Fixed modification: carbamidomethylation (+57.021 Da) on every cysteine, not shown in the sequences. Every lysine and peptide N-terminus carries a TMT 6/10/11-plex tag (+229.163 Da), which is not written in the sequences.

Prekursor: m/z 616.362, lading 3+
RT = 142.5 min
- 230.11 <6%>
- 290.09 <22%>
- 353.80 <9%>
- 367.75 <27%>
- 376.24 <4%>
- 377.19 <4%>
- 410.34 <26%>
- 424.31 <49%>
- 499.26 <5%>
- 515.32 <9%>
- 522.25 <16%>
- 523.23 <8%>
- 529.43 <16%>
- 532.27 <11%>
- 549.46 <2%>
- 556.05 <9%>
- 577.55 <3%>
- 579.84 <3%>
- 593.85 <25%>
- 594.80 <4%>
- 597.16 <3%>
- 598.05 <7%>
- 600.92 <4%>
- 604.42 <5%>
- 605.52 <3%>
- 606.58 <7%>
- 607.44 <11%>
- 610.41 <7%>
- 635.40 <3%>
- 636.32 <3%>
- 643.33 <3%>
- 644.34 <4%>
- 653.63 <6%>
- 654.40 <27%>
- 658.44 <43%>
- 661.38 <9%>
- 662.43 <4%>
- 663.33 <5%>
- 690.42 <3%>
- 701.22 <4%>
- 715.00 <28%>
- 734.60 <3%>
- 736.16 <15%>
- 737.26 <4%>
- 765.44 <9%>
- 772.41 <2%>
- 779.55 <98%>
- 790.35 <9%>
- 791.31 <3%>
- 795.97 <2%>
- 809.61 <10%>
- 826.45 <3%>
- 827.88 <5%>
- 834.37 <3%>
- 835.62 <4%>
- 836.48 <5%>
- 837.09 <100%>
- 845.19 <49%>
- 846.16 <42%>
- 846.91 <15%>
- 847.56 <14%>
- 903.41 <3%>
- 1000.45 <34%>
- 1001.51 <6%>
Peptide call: FKIPIEELEDR 0.99
Molecular formula: C79[13C]8H141N17[15N]2O24
Matched intensity: 60%
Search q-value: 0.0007
Measured neutral mass: 1846.064 Da
Residues whose order the peaks leave open: none
Fragment assignments:
| m/z | ion |
|---|---|
| 290.09 | y2 |
| 367.75 | b2²⁺ |
| 424.31 | b3²⁺ |
| 515.32 | y4-NH3 |
| 529.43 | b5²⁺ |
| 532.27 | y4 |
| 593.85 | b6²⁺ |
| 643.33 | y5-H2O |
| 658.44 | b7²⁺ |
| 661.38 | y5 |
| 662.43 | y5 M+1 |
| 715.00 | b8²⁺ |
| 734.60 | b2 |
| 736.16 | y10²⁺ |
| 779.55 | b9²⁺ |
| 790.35 | y6 |
| 791.31 | y6 M+1 |
| 837.09 | b10²⁺ |
| 847.56 | b3 |
| 903.41 | y7 |
| 1000.45 | y8 |
| 1001.51 | y8 M+1 |

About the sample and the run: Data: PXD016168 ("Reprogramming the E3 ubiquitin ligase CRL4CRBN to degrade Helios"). In terms of species, the sample is from Homo sapiens. Sample conditions: run type: fraction series; strain: Jurkat; material: cells; health: T-cell acute lymphoblastic leukemia cell line; time: 4 hours; tmt channels: vehicle (DMSO) x3, ALV1 1 µM, ALV2 1 µM; fraction: 5. The proteins underwent trypsin digestion. Spectra were recorded on Orbitrap Fusion Lumos using CID fragmentation. Fragment m/z values are accurate only to about 0.5.